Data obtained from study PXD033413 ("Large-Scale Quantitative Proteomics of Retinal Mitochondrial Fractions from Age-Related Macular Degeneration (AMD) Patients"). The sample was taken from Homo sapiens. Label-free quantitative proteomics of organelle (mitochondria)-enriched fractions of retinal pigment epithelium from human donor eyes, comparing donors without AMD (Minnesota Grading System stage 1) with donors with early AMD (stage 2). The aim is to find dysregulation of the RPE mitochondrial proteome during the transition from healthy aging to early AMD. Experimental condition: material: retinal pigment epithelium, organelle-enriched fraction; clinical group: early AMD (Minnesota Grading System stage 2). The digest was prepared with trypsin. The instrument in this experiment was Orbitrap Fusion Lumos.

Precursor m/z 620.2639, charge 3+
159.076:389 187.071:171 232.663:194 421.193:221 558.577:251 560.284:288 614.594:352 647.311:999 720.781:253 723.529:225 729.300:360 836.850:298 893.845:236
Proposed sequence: DASKNEEDEGHSNSSPR
Reliability: very likely
Could also be: n/a
Mods: none
Molecular formula: C71H111N25O34
Calculated monoisotopic mass: 1857.7725 Da
Intensity explained: 79%
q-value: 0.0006
From protein: Heterogeneous nuclear ribonucleoprotein D0 (HNRNPD, Q14103)
Measured neutral mass: 1857.770 Da
Specificity: one end was not made by the enzyme
Order not fixed by the main ion series: D1-A2, S3-K4, N5-E9, G10-H11, N13-R17
Peak labels:
* 159.076 = a2
* 187.071 = b2
* 421.193 = y8^2
* 560.284 = y5
* 614.594 = prec-17^3
* 647.311 = y6
* 720.781 = y13-17^2
* 729.300 = y13^2
* 836.850 = y15^2